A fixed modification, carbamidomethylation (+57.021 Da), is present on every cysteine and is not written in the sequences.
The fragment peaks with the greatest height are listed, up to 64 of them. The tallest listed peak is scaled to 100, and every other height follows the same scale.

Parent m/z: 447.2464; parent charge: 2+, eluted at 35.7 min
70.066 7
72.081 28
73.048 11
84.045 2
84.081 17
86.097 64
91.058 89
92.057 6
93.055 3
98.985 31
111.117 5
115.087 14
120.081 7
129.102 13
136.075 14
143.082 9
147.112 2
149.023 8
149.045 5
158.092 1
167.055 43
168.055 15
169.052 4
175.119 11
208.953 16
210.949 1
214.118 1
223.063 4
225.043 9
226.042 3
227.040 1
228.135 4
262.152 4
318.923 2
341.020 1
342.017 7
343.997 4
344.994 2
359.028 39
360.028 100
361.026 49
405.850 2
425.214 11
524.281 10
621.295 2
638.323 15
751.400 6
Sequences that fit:
- AALNVYSR - 95%
Modified residues: none | Calculated monoisotopic mass: 892.4767 Da | Neutral mass: 892.478 Da
Identified fragments: 175.119: y1, 262.152: y2, 425.214: y3, 524.281: y4, 638.323: y5, 751.400: y6, 143.082: b2, 158.092: y1-NH3, 621.295: y5-NH3, 115.087: a2, 72.081: V immonium, 86.097: L/I immonium, 136.075: Y immonium

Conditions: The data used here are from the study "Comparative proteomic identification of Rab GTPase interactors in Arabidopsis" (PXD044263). Source species: Arabidopsis thaliana. Conditions of this sample: strain: Col-0; material: roots; treatment: naphthyl acetic acid; dose: 5 µM; time: 3 days after treatment (17 days growth); medium: 0.3x Murashige and Skoog, 1% sucrose, liquid; extract: anti-GFP co-immunoprecipitation of crosslinked microsomes. Peptides were produced with trypsin as the protease. What were the spectra measured on? Q Exactive.